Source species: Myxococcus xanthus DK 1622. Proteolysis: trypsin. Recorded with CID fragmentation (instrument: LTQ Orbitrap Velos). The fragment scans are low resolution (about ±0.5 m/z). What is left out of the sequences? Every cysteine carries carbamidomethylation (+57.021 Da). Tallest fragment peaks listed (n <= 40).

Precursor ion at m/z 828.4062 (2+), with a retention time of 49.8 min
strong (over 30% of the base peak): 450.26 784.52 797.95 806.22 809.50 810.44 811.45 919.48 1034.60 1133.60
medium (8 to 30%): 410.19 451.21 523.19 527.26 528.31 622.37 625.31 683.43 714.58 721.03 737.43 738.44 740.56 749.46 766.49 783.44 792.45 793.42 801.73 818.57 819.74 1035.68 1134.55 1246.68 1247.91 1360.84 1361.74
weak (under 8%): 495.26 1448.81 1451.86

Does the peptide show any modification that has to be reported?
No, nothing to report.

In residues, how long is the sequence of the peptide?
Its length is 15 residues.

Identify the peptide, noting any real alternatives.
SAHNIVDTGNEELTR
Confidence: very high, 99%

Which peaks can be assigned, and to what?
818.57 (y7), 919.48 (y8), 1034.60 (y9), 1133.60 (y10), 1246.68 (y11), 1360.84 (y12), 749.46 (y13++), 410.19 (b4), 523.19 (b5), 622.37 (b6), 737.43 (b7), 740.56 (y13-H2O++), 495.26 (a5), 819.74 (prec-H2O++), 1035.68 (y9 isotope), 1134.55 (y10 isotope), 1361.74 (y12 isotope)

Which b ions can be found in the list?
b4, b5, b6 and b7.

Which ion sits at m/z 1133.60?
What appears at m/z 1133.60 is y10, namely the last 10 residues (VDTGNEELTR), charge 1+.